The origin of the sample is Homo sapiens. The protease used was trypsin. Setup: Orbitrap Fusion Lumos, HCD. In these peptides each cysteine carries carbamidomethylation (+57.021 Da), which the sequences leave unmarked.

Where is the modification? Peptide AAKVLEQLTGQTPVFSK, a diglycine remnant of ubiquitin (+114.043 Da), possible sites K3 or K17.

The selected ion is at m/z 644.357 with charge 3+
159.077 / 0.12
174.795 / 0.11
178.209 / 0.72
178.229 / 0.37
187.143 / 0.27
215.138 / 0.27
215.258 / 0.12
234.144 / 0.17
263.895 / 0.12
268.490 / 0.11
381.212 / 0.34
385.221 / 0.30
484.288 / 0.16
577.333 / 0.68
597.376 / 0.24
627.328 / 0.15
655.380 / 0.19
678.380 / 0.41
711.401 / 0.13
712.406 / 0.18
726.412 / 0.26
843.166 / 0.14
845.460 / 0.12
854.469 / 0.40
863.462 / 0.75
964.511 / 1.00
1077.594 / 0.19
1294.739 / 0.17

Assigned site K3: AAK[GG]VLEQLTGQTPVFSK. Checked against y5+ at 577.333, y8+ at 863.462 and y9+ at 964.511: K3 fits, no fit for K17.

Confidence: almost certain, 99%
Peak assignments: int TG at 159.08; int LT-CO at 187.14; int LT at 215.14; y2+ at 234.14; y3+ at 381.21; b3+ at 385.22; b4+ at 484.29; y5+ at 577.33; b5+ at 597.38; y6+ at 678.38; b6+ at 726.41; b7+ at 854.47; y8+ at 863.46; y9+ at 964.51; y10+ at 1077.59